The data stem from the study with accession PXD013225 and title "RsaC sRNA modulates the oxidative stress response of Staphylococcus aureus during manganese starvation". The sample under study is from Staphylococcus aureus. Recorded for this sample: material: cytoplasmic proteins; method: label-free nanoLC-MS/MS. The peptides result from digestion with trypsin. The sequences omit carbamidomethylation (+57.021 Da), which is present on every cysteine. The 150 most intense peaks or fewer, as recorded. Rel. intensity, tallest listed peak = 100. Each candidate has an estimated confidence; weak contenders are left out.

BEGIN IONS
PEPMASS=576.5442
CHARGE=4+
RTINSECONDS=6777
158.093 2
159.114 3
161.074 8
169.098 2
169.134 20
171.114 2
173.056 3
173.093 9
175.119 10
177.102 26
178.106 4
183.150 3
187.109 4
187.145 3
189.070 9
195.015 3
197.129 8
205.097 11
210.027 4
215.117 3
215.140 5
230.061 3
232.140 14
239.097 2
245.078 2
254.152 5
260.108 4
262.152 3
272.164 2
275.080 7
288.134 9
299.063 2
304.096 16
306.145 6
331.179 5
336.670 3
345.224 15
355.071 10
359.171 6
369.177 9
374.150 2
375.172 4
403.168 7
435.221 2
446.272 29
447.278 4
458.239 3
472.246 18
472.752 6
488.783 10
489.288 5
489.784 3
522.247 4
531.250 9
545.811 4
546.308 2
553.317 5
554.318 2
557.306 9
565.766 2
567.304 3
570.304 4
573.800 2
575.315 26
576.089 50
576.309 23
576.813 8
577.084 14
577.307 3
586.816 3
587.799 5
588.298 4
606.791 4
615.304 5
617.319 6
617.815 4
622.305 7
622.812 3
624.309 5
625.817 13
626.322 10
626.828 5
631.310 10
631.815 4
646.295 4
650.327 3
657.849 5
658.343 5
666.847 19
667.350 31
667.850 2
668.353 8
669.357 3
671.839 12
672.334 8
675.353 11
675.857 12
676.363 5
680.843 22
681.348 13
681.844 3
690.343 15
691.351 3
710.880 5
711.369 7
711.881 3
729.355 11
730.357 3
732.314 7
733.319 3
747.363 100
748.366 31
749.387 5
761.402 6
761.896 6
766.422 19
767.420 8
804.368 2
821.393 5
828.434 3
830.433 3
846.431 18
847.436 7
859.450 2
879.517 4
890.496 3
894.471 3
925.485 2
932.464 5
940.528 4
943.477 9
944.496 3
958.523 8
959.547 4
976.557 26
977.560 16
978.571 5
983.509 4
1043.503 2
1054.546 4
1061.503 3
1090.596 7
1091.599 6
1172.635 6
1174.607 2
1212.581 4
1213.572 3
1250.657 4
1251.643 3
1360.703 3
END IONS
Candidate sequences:
#1 GMDVKDTGKEISVPVGDETLGR | firm, 99%
Chemical formula: C96H163N27O36S; Mass error: +0.1 ppm; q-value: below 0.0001; Protein's organism: Staphylococcus aureus; Precursor neutral mass: 2302.148 Da
Ion assignments: y7 = 747.363; y19+++ = 667.350; y7 isotope = 748.366; y4 = 446.272; b13++ = 680.843; int. VP-CO = 169.134; y8 = 846.431; y9++ = 472.246; b3 = 304.096; y6 = 690.343; y3 = 345.224; y2 = 232.140; b13++ isotope = 681.348; b13-H2O++ = 671.839; b14++ = 729.355; y1 = 175.119; b12++ = 631.310; y5-H2O = 557.306; int. PVGD = 369.177; b2 = 189.070; b5 = 531.250; y9 = 943.477; a2 = 161.074; int. VP = 197.129; b13-H2O++ isotope = 672.334; b12-H2O++ = 622.305; b4 = 403.168; y8 isotope = 847.436; y21+++ = 749.387; int. PVG = 254.152; b11++ = 587.799; int. TL = 215.140; b9 = 932.464; y4 isotope = 447.278; b11++ isotope = 588.298; a4 = 375.172; b12++ isotope = 631.815; int. SV = 187.109; b6 = 646.295; b10-H2O++ = 522.247; int. SV-CO = 159.114; y6 isotope = 691.351; y8-H2O = 828.434; b10 = 1061.503; y6-H2O++ = 336.670; b12-H2O++ isotope = 622.812; y2-NH3 = 215.117; b13 = 1360.703; b13++ 2nd isotope = 681.844; int. TL-CO = 187.145; int. GD = 173.056; int. DE = 245.078; b8 = 804.368; y1-NH3 = 158.093; int. LG = 171.114; int. SV-H2O = 169.098; b10-H2O = 1043.503; y9-H2O = 925.485